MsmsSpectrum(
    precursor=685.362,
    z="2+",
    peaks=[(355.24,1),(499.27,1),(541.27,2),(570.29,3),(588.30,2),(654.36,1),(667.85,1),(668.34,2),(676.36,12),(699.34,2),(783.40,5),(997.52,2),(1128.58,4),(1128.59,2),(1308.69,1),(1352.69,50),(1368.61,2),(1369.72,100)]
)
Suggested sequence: QIMK[+86.0368]EIQEHK [75%]
Measured neutral mass: 1368.709 Da
Marked peaks: precursor (1369.72), precursor-H2O 2+ (676.36), y6 (783.40), y8 (1128.58), b4-NH3 (570.29), y4 (541.27), y7 (997.52), b5-NH3 (699.34), y7 2+ (499.27), y5 (654.36)

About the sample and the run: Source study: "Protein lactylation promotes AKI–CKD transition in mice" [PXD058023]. Taxon: Mus musculus. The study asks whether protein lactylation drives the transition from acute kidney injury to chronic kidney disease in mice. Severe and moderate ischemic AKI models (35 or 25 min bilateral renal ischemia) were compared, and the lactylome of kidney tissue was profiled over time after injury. Sample details: material: kidney. The peptides result from digestion with trypsin. The mass spectrometer used for acquisition was timsTOF Pro. The peak lists were processed by MaxQuant, which moves fragments of known charge to their 1+ m/z.